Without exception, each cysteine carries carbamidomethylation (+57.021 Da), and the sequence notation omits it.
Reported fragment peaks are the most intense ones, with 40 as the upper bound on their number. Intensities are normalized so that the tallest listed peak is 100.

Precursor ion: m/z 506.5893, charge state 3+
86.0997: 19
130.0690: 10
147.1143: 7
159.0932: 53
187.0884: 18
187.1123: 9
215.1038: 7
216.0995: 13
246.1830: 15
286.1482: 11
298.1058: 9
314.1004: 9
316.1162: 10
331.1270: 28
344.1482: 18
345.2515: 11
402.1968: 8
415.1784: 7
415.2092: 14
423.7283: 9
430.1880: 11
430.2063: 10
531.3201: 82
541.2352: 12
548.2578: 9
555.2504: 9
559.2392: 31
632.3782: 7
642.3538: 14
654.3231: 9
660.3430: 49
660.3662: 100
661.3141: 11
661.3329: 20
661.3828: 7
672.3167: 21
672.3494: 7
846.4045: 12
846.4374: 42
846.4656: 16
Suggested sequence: SQDVELWEGEVVK
Estimated probability: 0.99
Mods: none
Chemical formula: C67H104N16O24
Mass error: +3.4 ppm
Backbone bonds with an ion: 10 of 12
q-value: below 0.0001
Organism: Homo sapiens
Marked peaks: y(1) 147.1143 | y(2) 246.1830 | y(3) 345.2515 | y(5) 531.3201 | y(6) 660.3662 | y(7) 846.4374 | y(7)²⁺ 423.7283 | b(2) 216.0995 | b(3) 331.1270 | b(4) 430.1880 | b(5) 559.2392 | b(6) 672.3167 | y(6)-H2O 642.3538 | y(7)-NH3²⁺ 415.2092 | b(3)-NH3 314.1004 | b(5)-H2O 541.2352 | b(6)-H2O 654.3231 | internal DV 215.1038 | internal EGE-H2O 298.1058 | internal EGE 316.1162 | internal DVE 344.1482 | immonium L/I 86.0997 | immonium W 159.0932

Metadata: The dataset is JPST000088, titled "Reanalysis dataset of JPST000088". organism=Homo sapiens. Enzyme: trypsin. The spectra were recorded on TripleTOF 5600.